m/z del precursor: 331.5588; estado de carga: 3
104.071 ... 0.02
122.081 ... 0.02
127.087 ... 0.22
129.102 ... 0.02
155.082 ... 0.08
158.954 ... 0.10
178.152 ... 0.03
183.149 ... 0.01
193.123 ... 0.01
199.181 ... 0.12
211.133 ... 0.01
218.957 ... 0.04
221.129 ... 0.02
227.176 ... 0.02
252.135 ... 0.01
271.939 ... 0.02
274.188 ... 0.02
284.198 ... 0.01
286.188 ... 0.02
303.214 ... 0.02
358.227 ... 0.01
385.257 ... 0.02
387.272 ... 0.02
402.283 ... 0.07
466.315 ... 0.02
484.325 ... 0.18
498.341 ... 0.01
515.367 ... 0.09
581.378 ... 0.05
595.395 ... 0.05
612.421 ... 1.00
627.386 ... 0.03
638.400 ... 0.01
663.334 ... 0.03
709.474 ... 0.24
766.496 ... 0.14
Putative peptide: LLGPPLVRK
Confidence: 99%
Elemental formula: C47H85N13O10
Theoretical neutral mass: 991.6542 Da
Matched intensity: 77%
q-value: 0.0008
Protein: Torsin-1A-interacting protein 2, isoform IFRG15 (TOR1AIP2, Q9H496)
Order not shown by the fragments: R8-K9
Matched peaks:
104.071 ... 0.02 unknown
122.081 ... 0.02 unknown
127.087 ... 0.22 int. GP-CO
129.102 ... 0.02 y_1-H2O
155.082 ... 0.08 int. GP
158.954 ... 0.10 unknown
178.152 ... 0.03 unknown
183.149 ... 0.01 unknown
193.123 ... 0.01 unknown
199.181 ... 0.12 a_2
211.133 ... 0.01 unknown
218.957 ... 0.04 unknown
221.129 ... 0.02 unknown
227.176 ... 0.02 b_2
252.135 ... 0.01 int. GPP
271.939 ... 0.02 unknown
274.188 ... 0.02 unknown
284.198 ... 0.01 b_3
286.188 ... 0.02 y_2-NH3
303.214 ... 0.02 y_2
358.227 ... 0.01 unknown
385.257 ... 0.02 y_3-NH3
387.272 ... 0.02 unknown
402.283 ... 0.07 y_3
466.315 ... 0.02 int. PLVR
484.325 ... 0.18 unknown
498.341 ... 0.01 y_4-NH3
515.367 ... 0.09 y_4
581.378 ... 0.05 unknown
595.395 ... 0.05 y_5-NH3
612.421 ... 1.00 y_5
627.386 ... 0.03 unknown
638.400 ... 0.01 unknown
663.334 ... 0.03 unknown
709.474 ... 0.24 y_6
766.496 ... 0.14 y_7

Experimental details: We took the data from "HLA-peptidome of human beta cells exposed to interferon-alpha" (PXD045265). Species: Homo sapiens. Recorded for this sample: strain: ECN90 beta-cell line; material: pancreatic beta cells; treatment: interferon-alpha; fraction: even HPLC fractions pool. The peptides went into the measurement without being digested by a protease. Instrument of acquisition: Q Exactive HF.